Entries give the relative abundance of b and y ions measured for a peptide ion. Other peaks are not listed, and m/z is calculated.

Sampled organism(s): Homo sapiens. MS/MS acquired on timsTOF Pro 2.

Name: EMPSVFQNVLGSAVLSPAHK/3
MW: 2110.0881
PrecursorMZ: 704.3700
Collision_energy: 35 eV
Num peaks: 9
452.262 45 y4
539.294 39 y5
540.314 19 y11++
652.378 54 y6
751.446 43 y7
784.433 62 y15++
877.483 32 y17++
926.010 100 y18++
966.537 31 y10

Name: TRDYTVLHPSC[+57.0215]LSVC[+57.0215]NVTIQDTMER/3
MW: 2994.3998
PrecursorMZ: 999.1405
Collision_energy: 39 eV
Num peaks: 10
446.713 100 y7++
546.771 71 y9++
892.419 46 y7
895.422 59 b15++
952.443 90 b16++
993.467 83 y8
1001.977 93 b17++
1052.501 62 b18++
1073.988 57 y18++
1092.535 100 y9

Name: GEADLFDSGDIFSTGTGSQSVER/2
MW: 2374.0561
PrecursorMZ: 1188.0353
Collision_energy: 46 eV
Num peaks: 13
486.219 40 b5
618.321 34 y5
633.288 44 b6
762.374 46 y7
920.443 74 y9
1021.491 46 y10
1108.523 100 y11
1120.479 92 b11
1255.591 31 y12
1267.548 58 b12
1512.649 79 b15
1540.724 92 y15
1627.756 82 y16

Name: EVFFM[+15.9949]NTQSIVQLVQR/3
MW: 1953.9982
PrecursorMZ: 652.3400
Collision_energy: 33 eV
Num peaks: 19
229.118 13 b2
303.178 20 y2
322.198 4 y5++
371.732 23 y6++
376.187 22 b3
402.246 41 y3
471.790 6 y8++
515.330 50 y4
643.389 77 y5
670.291 21 b5
742.457 100 y6
784.333 14 b6
855.541 17 y7
863.951 18 y14++
885.381 17 b7
942.573 24 y8
1013.440 7 b8
1070.632 14 y9
1100.472 13 b9

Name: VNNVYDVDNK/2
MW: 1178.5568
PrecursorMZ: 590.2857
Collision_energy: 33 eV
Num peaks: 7
376.183 54 y3
475.251 82 y4
590.278 100 y5
590.293 56 b5
705.320 46 b6
804.389 59 b7
1033.458 46 b9

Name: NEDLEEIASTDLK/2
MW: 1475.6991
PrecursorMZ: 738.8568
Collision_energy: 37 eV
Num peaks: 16
244.093 40 b2
260.197 39 y2
359.120 100 b3
375.224 50 y3
472.204 60 b4
476.271 65 y4
563.304 46 y5
601.246 49 b5
634.341 23 y6
730.289 55 b6
747.425 54 y7
843.373 57 b7
876.467 44 y8
914.410 52 b8
1005.510 57 y9
1233.621 27 y11

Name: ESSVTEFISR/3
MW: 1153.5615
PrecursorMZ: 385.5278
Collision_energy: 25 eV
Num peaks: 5
375.235 100 y3
504.230 98 b5
522.303 54 y4
633.273 75 b6
780.341 79 b7

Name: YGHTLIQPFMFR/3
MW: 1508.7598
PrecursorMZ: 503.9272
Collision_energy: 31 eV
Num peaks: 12
358.151 37 b3
407.216 51 b7++
453.228 89 y3
459.199 43 b4
526.292 30 y8++
529.277 36 b9++
572.283 44 b5
600.296 44 y4
685.367 76 b6
697.349 100 y5
813.425 20 b7
825.408 47 y6

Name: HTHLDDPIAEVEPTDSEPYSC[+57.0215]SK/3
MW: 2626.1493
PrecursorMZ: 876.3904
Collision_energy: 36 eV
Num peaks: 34
234.145 21 y2
360.159 28 b6++
394.175 31 y3
408.685 28 b7++
465.227 32 b8++
479.203 24 y8++
481.208 34 y4
500.746 38 b9++
565.267 64 b10++
604.284 24 b5
614.801 57 b11++
635.766 60 y11++
679.323 100 b12++
700.288 39 y12++
719.311 23 b6
727.849 25 b13++
741.324 28 y6
814.343 47 y14++
816.363 29 b7
870.366 11 y7
906.404 27 y16++
929.448 28 b8
943.924 5 b17++
957.398 18 y8
992.450 8 b18++
1000.485 24 b9
1072.425 21 y9
1073.982 33 b19++
1129.527 15 b10
1197.513 13 b21++
1228.596 18 b11
1270.526 18 y11
1357.638 4 b12
1399.568 18 y12

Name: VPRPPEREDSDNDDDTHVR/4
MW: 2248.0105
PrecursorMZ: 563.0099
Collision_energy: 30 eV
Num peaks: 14
274.187 67 y2
371.678 83 y6++
411.246 66 y3
512.294 67 y4
538.778 100 b9++
587.242 86 y10++
627.321 45 y5
639.807 18 b11++
696.829 79 b12++
742.348 66 y6
754.342 68 b13++
811.856 59 b14++
869.369 73 b15++
919.893 56 b16++